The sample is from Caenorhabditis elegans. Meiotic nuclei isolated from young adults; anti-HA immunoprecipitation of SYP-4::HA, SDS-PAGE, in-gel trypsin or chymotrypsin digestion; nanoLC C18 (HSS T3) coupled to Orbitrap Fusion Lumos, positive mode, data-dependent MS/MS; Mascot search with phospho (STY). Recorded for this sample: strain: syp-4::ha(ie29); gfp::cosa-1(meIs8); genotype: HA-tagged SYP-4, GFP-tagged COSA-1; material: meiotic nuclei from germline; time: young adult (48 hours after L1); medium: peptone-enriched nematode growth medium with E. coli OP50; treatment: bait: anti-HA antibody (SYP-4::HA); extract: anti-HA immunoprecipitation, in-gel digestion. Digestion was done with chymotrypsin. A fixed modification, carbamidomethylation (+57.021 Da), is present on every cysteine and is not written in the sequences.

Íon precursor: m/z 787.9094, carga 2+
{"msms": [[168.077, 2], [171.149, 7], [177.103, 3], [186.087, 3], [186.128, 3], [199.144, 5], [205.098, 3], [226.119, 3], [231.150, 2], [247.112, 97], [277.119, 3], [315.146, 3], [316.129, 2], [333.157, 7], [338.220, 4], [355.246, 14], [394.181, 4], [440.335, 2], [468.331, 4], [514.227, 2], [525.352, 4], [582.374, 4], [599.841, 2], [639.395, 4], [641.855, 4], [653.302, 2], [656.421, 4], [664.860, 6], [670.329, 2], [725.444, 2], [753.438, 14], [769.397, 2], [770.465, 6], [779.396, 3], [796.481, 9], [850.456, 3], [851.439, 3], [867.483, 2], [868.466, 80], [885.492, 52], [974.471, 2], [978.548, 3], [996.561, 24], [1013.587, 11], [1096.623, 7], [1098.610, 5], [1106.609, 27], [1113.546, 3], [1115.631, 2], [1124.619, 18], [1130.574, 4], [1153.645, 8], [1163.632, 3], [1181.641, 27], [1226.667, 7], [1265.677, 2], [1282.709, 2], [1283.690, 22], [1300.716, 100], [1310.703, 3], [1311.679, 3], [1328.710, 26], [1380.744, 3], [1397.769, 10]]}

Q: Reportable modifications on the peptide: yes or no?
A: No modification to report.

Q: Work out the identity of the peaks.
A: 247.11: y2 +PM, 394.18: y3 +F, 199.14: b2 +VV, 355.25: b3 +R, 468.33: b4 +I, 525.35: b5 +G, 582.37: b6 +G, 639.40: b7 +G, 753.44: b8 +N, 868.47: b9 +D, 996.56: b10 +K, 1124.62: b11 +Q, 1181.64: b12 +G, 1328.71: b13 +F, 664.86: b13++, 338.22: b3-NH3, 850.46: b9-H2O, 851.44: b9-NH3, 978.55: b10-H2O, 1106.61: b11-H2O, 1163.63: b12-H2O, 1310.70: b13-H2O, 1311.68: b13-NH3, 171.15: a2, 440.34: a4, 725.44: a8, 1096.62: a11, 1153.65: a12, 1300.72: a13, 779.40: prec-NH3++, 177.10: int GF-CO, 186.09: int QG, 205.10: int GF, 333.16: int QGF

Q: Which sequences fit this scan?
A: VVRIGGGNDKQGFPM, probability 0.99

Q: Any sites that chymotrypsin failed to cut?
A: None present.

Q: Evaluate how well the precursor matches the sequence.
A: theoretical_mz=787.9090; error=+0.5 ppm.